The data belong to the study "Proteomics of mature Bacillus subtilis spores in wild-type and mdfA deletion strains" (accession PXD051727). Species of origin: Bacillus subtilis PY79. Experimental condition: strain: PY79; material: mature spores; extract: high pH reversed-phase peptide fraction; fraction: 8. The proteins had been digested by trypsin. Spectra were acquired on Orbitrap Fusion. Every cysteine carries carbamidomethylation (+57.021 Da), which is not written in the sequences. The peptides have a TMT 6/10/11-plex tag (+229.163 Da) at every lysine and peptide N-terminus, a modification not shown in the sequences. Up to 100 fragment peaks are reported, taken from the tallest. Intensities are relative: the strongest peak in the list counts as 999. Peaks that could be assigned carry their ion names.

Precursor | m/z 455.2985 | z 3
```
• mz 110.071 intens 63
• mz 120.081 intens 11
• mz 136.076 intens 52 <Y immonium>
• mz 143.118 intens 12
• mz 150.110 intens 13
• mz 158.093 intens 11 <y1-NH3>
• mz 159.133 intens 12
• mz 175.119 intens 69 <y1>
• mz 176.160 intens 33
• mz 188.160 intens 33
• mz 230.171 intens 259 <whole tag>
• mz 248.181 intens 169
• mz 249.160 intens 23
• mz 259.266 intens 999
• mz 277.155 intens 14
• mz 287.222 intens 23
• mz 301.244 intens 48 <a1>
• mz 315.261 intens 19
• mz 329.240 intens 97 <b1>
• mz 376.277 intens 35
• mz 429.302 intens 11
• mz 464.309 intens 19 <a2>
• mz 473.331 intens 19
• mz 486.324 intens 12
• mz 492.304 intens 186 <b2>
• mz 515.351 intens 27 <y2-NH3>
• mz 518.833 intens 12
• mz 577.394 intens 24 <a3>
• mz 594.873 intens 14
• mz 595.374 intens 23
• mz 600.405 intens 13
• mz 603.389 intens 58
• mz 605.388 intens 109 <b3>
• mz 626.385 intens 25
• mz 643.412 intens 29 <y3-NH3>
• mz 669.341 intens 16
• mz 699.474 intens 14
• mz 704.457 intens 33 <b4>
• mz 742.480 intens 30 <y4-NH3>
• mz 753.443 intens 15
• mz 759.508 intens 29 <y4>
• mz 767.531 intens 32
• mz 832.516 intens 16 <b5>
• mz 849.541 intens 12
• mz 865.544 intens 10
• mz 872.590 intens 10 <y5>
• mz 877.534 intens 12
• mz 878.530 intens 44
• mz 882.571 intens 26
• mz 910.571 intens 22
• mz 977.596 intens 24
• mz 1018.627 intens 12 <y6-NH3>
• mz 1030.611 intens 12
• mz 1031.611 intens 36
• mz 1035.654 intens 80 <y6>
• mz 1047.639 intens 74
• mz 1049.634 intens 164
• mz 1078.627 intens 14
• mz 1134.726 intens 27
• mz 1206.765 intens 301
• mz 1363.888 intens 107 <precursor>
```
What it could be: {"VYIVQKR": "99%"}
Elemental formula: C58[13C]8H112N14[15N]2O14
Monoisotopic mass: 1362.8753 Da
Error: -1.2 ppm
Explained intensity: 33%
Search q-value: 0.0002
Protein match: DNA-directed RNA polymerase subunit beta (rpoB, P37870)
Taxon: Bacillus subtilis
Observed mass: 1362.874 Da
Order taken from the database: none